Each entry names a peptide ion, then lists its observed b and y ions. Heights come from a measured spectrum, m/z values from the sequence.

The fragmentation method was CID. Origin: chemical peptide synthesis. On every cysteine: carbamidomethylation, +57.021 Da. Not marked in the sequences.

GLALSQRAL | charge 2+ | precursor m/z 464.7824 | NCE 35
171.113 18 b2
203.139 6 y2
242.150 43 b3
344.211 6 y6^2
355.234 34 b4
359.240 16 y3
363.716 10 b7^2
379.730 94 y7^2
399.235 69 b8^2
436.272 2 y8^2
442.266 64 b5
487.299 29 y4
570.325 6 b6
574.331 100 y5
687.415 31 y6
726.426 12 b7
758.452 27 y7
797.463 18 b8

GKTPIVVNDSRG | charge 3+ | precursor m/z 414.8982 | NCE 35
186.124 5 b2
217.603 2 y4^2
249.158 2 b5^2
274.625 21 y5^2
287.171 3 b3
298.692 26 b6^2
319.172 16 y3
324.159 82 y6^2
348.226 61 b7^2
373.693 18 y7^2
384.224 12 b4
405.248 49 b8^2
434.199 32 y4
462.761 12 b9^2
478.762 4 y9^2
497.308 21 b5
506.277 3 b10^2
529.285 11 y10^2
548.242 100 y5
584.328 4 b11^2
596.377 47 b6
647.311 24 y6
695.445 9 b7
746.379 2 y7

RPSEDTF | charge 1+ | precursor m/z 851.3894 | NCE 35
254.161 11 b2
470.236 9 b4
585.263 100 b5
686.310 10 b6
695.288 8 y6

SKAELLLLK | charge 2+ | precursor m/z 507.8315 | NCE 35
216.134 18 b2
260.197 4 y2
287.171 4 b3
373.281 5 y3
416.214 3 b4
464.315 11 y8^2
486.365 6 y4
529.298 2 b5
599.449 10 y5
642.382 5 b6
728.492 22 y6
755.466 8 b7
799.529 100 y7
868.550 11 b8

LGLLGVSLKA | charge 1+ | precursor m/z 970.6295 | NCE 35
284.197 1 b3
331.234 3 y3
397.281 11 b4
418.266 39 y4
454.302 12 b5
517.334 8 y5
553.371 42 b6
574.356 44 y6
640.403 66 b7
687.440 41 y7
753.487 77 b8
800.524 21 y8
857.545 6 y9
881.582 100 b9

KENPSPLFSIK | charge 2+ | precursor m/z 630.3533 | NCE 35
258.145 7 b2
260.197 4 y2
327.166 6 b6^2
347.229 12 y3
372.188 10 b3
444.763 9 y8^2
457.243 1 b8^2
469.241 2 b4
494.297 10 y4
500.759 4 b9^2
501.785 4 y9^2
556.273 5 b5
557.301 3 b10^2
566.306 2 y10^2
607.381 2 y5
704.434 25 y6
766.409 10 b7
791.466 11 y7
888.519 100 y8
913.478 13 b8
1000.510 17 b9
1002.562 73 y9
1113.594 32 b10
1131.604 65 y10

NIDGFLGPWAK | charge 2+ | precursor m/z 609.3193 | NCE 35
218.150 1 y2
228.134 20 b2
343.161 6 b3
400.183 2 b4
495.756 2 y9^2
501.282 24 y4
547.251 15 b5
552.298 7 y10^2
558.303 65 y5
660.335 26 b6
671.388 33 y6
717.357 7 b7
818.456 6 y7
875.477 21 y8
990.504 100 y9
1000.489 2 b9
1071.526 5 b10

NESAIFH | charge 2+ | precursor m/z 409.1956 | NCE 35
156.077 3 y1
244.093 47 b2
303.145 7 y2
331.125 6 b3
352.174 3 y6^2
402.162 15 b4
416.229 7 y3
487.266 16 y4
515.246 2 b5
574.298 100 y5
703.341 2 y6

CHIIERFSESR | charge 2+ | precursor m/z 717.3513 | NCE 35
262.151 56 y2
298.097 34 b2
313.151 1 y5^2
391.194 5 y3
405.208 2 b6^2
411.181 36 b3
478.226 7 y4
512.265 2 y8^2
522.258 2 b8^2
524.265 11 b4
568.807 7 y9^2
586.779 4 b9^2
625.294 29 y5
630.296 6 b10^2
637.336 9 y10^2
653.308 38 b5
781.395 24 y6
809.409 7 b6
910.438 2 y7
956.477 5 b7
1023.522 5 y8
1043.509 7 b8
1136.606 3 y9
1172.552 100 b9
1259.584 12 b10

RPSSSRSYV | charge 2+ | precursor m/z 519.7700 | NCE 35
254.161 12 b2
281.150 9 y2
306.161 2 y5^2
336.183 45 b6^2
341.193 4 b3
349.677 1 y6^2
368.182 2 y3
379.699 35 b7^2
393.193 1 y7^2
428.225 6 b4
441.719 27 y8^2
461.230 100 b8^2
515.257 2 b5
611.315 4 y5
671.358 3 b6
698.347 9 y6
758.390 3 b7
785.379 18 y7
882.432 98 y8